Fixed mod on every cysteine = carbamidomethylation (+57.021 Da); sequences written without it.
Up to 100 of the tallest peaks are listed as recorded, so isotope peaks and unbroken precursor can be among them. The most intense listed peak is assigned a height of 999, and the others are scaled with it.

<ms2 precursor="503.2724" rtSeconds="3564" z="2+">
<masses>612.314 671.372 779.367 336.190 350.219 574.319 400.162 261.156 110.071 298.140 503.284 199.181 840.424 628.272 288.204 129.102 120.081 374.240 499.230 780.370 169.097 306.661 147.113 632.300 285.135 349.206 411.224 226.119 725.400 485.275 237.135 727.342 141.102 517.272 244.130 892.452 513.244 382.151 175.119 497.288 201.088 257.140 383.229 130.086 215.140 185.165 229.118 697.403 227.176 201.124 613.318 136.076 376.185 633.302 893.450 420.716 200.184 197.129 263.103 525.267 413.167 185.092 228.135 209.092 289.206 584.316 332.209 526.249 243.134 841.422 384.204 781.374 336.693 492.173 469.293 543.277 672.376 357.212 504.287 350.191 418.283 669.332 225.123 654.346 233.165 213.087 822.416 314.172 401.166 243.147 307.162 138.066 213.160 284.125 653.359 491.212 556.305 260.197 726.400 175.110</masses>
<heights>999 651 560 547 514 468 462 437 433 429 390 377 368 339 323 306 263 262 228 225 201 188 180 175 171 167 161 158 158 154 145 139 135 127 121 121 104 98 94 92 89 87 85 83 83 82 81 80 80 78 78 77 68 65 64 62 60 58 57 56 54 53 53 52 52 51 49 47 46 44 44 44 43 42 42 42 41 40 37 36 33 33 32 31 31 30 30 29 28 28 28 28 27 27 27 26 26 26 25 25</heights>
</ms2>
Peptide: LLFDNDLR - uncertain, 60%; else LLFDNDIR - outside chance, 35%
These differ only by I and L, which have the same mass.
Neutral mass: 1004.530 Da
Annotated peaks under the best match: 120.08 -> imm(F), 175.12 -> y1, 199.18 -> a2, 200.18 -> a2 13C, 227.18 -> b2, 288.20 -> y2, 289.21 -> y2 13C, 374.24 -> b3, 517.27 -> y4, 632.30 -> y5, 633.30 -> y5 13C, 779.37 -> y6, 780.37 -> y6 13C, 781.37 -> y6 13C2, 892.45 -> y7, 893.45 -> y7 13C
Further peaks fit a co-eluting peptide: IVHFDIDPAEINK, charge 3, m/z 504.27; its peaks: 147.11 -> y1, 213.16 -> b2, 261.16 -> y2, 350.22 -> b3, 497.29 -> b4, 503.28 -> y4, 574.32 -> y5, 612.31 -> b5, 671.37 -> y6, 725.40 -> b6, 840.42 -> b7

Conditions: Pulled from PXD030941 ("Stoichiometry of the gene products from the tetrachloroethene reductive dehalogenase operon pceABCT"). This sample is of Dehalobacter restrictus origin. Proteins were digested with trypsin. The measurements used Orbitrap Exploris 480 as the mass spectrometer and HCD for fragmentation.